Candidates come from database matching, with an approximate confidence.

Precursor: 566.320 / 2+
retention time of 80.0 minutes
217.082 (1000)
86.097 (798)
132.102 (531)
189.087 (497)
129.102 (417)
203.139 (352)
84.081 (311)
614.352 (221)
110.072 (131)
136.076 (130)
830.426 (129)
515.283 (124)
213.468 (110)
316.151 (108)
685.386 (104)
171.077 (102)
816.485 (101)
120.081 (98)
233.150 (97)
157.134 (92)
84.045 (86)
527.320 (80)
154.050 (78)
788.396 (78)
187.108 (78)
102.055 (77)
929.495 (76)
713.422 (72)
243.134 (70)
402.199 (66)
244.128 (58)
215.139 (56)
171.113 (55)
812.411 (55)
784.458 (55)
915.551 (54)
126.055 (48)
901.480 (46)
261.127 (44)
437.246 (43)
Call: SEVSADKLVAL 99%
Modified residues: none | Calculated monoisotopic mass: 1130.6183 Da | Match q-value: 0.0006 | Protein: DNA (cytosine-5)-methyltransferase 3B (DNMT3B, Q9UBC3) | Residues: 270-280 | Species: Homo sapiens | Precursor neutral mass: 1130.625 Da | Order taken from the database: S1-E2, S4-L8
Ions assigned:
- y1, 132.102
- y2, 203.139
- y8, 816.485
- y9, 915.551
- b2, 217.082
- b3, 316.151
- b8, 830.426
- b9, 929.495
- b8-H2O, 812.411
- a2, 189.087
- internal VA, 171.113
- internal VS, 187.108
- internal DK, 244.128
- internal SADK, 402.199
- imm. E-H2O, 84.045
- imm. K-NH3, 84.081
- imm. L/I, 86.097
- imm. E, 102.055

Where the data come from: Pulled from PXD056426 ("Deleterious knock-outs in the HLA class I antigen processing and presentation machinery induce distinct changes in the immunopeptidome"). The sample originates from Homo sapiens. Experimental condition: strain: HAP1; material: cultured cells; extract: HLA class I immunopeptides (W6/32 immunoprecipitation). The experiment did not involve protease digestion of the sample. Run on Q Exactive HF, fragmented with HCD.